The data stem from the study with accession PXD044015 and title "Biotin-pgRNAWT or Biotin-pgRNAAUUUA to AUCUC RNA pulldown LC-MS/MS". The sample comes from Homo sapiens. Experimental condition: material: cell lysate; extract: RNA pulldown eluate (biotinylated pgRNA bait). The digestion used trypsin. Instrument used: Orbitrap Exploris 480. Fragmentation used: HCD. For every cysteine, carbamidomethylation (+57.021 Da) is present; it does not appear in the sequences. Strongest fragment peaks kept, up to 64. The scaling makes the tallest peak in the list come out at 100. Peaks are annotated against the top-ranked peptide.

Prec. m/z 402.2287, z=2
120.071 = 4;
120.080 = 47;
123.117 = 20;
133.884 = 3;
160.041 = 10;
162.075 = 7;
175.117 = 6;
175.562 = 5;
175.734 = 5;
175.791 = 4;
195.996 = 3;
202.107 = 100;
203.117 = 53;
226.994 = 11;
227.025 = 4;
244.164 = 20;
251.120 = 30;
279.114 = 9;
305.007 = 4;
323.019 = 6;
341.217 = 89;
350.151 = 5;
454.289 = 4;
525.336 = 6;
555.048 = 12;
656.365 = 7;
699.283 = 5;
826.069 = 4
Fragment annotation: y2+ +PK = 244.164; y3+ +P = 341.217; y5+ +AI = 525.336; b2+ +FM = 279.114; b3+ +A = 350.151; a2+ = 251.120; imm(F) = 120.080
Rank 1: FMAIPPK (prob. 0.90)
Modified residues: none
Chemical formula: C39H62N8O8S
Error: +2.1 ppm
Intensity explained: 43%
Bonds covered: 4 of 6
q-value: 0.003
Protein: Kappa-casein (CSN3, P02668)
Organism: Bos taurus
Specificity: one end was not made by the enzyme